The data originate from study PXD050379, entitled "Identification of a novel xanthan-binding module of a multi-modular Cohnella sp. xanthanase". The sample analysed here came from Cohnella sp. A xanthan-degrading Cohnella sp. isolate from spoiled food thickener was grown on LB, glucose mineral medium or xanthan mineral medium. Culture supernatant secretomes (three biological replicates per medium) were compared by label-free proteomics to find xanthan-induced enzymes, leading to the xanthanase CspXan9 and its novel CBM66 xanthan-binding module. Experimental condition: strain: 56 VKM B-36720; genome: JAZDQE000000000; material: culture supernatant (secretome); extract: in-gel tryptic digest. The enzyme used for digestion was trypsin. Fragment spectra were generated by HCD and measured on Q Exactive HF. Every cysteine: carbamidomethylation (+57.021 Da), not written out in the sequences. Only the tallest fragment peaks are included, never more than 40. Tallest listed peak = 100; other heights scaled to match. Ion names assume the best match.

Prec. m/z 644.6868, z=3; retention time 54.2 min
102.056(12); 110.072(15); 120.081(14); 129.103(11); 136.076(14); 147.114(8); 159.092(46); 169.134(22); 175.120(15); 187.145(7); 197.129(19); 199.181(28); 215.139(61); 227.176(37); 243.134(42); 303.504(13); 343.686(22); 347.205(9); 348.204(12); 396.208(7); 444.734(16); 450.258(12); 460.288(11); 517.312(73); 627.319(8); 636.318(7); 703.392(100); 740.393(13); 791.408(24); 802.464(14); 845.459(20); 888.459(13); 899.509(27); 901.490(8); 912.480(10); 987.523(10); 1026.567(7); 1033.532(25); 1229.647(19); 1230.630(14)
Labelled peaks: 175.12 is y1, 347.21 is y3, 460.29 is y4, 517.31 is y5, 703.39 is y6, 802.46 is y7, 899.51 is y8, 450.26 is y8++, 740.39 is y13++, 845.46 is y15++, 243.13 is b2, 1033.53 is b9, 1229.65 is b11, 343.69 is y6-NH3++, 215.14 is a2, 169.13 is PV-CO internal, 197.13 is PV internal, 348.20 is PLH internal, 102.06 is immonium E, 110.07 is immonium H, 159.09 is immonium W
Best hit: LEPLHLSNEPVWGITAR
Conf.: near certain, 99%
Other possibilities: none
Modified residues: none; Chemical formula: C88H138N24O25; Calculated monoisotopic mass: 1931.0265 Da; Matched intensity: 70%; Cleavages seen: 9 of 16; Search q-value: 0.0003; From protein: PhoH family protein (KB449_16495, A0ABT6TIB2); Residues: 222-238; Precursor neutral mass: 1931.039 Da; Order not shown by the fragments: L1-E2, P3-L4, H5-E9, T15-A16